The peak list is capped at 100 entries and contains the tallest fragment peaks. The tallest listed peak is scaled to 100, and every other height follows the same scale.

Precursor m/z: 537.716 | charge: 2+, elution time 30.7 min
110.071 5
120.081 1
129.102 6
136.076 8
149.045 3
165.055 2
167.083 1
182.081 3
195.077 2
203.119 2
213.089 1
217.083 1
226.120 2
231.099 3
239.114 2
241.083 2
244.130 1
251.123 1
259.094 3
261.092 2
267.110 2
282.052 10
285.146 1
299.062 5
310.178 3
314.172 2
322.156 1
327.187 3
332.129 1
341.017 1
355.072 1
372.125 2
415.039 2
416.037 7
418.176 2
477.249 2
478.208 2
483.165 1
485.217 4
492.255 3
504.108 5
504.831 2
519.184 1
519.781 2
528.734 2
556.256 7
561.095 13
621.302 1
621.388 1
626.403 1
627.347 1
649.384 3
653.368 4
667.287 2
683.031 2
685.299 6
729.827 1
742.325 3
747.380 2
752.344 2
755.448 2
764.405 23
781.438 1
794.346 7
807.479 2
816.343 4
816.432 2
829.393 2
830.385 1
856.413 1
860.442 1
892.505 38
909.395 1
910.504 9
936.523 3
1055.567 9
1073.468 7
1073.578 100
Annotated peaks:
- y2 +RM[+15.9949], 322.156
- y3 +Y, 485.217
- y4 +A, 556.256
- y5 +E, 685.299
- y6 +M, 816.343
- b2 +EE, 259.094
- b4 +ME, 519.184
- b7 +AYR, 909.395
- y5-CH4SO, 621.302
- y5-H2O, 667.287
- y6-CH4SO, 752.344
- b2-H2O, 241.083
- b3-H2O, 372.125
- a2, 231.099
- immonium Y, 136.076
Candidate: EEMEAYRM[+15.9949]
Probability: 90%
Modified residues: oxidation on M8
Measured neutral mass: 1073.417 Da
Order taken from the database: none

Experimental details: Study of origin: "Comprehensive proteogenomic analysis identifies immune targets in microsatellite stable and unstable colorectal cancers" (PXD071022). Sample species: Homo sapiens. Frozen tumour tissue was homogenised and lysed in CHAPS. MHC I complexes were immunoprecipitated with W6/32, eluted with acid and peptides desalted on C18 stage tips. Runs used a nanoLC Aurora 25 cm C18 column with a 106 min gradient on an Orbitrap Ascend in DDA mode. Recorded for this sample: material: primary tumor tissue (large intestine); clinical group: colorectal adenocarcinoma; extract: HLA class I peptides (W6/32 immunoprecipitation). Enzyme: none (no digestion step). Which instrument? Orbitrap Ascend.